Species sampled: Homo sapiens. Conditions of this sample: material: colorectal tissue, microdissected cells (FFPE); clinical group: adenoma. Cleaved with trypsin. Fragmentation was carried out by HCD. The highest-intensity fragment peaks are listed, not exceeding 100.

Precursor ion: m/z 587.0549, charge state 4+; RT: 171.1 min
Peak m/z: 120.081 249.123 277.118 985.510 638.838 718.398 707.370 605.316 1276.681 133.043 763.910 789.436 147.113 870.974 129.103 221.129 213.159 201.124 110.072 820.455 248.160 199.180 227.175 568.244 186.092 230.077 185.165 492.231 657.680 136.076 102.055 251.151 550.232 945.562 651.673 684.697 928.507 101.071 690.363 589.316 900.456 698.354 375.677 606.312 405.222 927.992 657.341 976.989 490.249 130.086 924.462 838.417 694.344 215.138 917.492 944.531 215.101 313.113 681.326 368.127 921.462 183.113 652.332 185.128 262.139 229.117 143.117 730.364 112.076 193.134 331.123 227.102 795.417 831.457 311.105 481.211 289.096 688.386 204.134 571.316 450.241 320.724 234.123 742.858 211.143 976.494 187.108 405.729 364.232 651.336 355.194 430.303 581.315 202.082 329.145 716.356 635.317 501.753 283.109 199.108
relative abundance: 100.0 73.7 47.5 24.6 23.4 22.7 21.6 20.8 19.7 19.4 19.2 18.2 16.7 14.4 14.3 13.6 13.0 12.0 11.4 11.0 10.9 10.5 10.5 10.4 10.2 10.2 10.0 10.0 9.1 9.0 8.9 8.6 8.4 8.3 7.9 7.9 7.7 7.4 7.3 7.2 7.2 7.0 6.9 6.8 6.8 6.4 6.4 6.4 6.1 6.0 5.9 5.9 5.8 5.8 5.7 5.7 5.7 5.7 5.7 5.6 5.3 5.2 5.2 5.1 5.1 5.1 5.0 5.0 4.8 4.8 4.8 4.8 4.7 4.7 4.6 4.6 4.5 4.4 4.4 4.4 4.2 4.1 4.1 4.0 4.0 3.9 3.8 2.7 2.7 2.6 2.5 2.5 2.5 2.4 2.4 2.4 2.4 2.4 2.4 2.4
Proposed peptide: FEVN(deam)NTILHPEIVEC(cam)RVFK 75% / FEVNN(deam)TILHPEIVEC(cam)RVFK 20%
The doubt is over which residue is modified.
Source protein: Xaa-Pro dipeptidase (PEPD, P12955) | Residues: 169-187 | Species: Homo sapiens | Neutral mass: 2344.190 Da
Ion assignments for the leading candidate:
102.06  immonium E
110.07  immonium H
120.08  immonium F
129.10  y1-18
130.09  y1-17
133.04  immonium C(cam)
147.11  y1
185.17  int(IV-28)
187.11  int(VN(deam)-28)
199.11  int(PE-28)
199.18  int(IL-28)
201.12  int(EV-28)
202.08  int(N(deam)N-28)
213.16  int(IV)
215.10  int(VN(deam))
215.14  int(TI)
227.10  int(PE)
227.18  int(IL)
229.12  int(EV)
230.08  int(N(deam)N)
249.12  a2
251.15  int(LH)
277.12  b2
313.11  int(N(deam)NT-18)
329.15  int(VN(deam)N)
331.12  int(N(deam)NT)
355.19  y5(2+)
364.23  int(ILH)
581.32  y9-18(2+)
638.84  y10(2+)
657.34  y16(3+)
657.68  y16(3+) M+1
690.36  y17(3+)
698.35  y11-18(2+)
707.37  y11(2+)
763.91  y12(2+)
820.46  y13(2+)
838.42  y6
870.97  y14(2+)
927.99  y15(2+)
976.49  y16-18(2+)
976.99  b16(2+)
985.51  y16(2+)
1276.68  y10